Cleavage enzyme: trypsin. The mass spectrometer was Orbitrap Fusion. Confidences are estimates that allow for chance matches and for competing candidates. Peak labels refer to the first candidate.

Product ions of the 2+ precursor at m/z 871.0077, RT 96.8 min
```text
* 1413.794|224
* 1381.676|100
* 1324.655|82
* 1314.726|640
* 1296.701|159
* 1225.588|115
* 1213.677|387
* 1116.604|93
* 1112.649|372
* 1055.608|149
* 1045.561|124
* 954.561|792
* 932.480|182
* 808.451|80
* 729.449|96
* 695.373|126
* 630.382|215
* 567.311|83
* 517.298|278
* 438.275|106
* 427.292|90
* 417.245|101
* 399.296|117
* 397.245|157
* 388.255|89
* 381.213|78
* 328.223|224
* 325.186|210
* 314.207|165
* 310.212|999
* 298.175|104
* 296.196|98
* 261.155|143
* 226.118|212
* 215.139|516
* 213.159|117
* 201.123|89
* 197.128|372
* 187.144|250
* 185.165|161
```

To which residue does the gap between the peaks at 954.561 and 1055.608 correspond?
The difference is 101.047, which corresponds to threonine (T), residue mass 101.048.

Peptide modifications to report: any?
Negative.

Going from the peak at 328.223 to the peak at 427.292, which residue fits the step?
With a residue mass of 99.068, valine (V) matches the gap of 99.069.

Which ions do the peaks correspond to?
185.165 [int(IV-28)], 187.144 [a2], 197.128 [b2-18], 201.123 [int(VT)], 213.159 [int(IV)], 215.139 [b2], 226.118 [int(PQ)], 296.196 [int(TIV-18)], 310.212 [b3-18], 314.207 [int(TIV)], 325.186 [int(PQV)], 328.223 [b3], 388.255 [y3], 399.296 [a4], 427.292 [b4], 517.298 [y4], 567.311 [int(PQVIE)], 630.382 [y5], 695.373 [int(PQVIEQ)], 729.449 [y6], 954.561 [y8], 1055.608 [y9], 1213.677 [y11], 1314.726 [y12], 1413.794 [y13]

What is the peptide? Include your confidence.
- ITIVTTGTPQVIEQIK | confident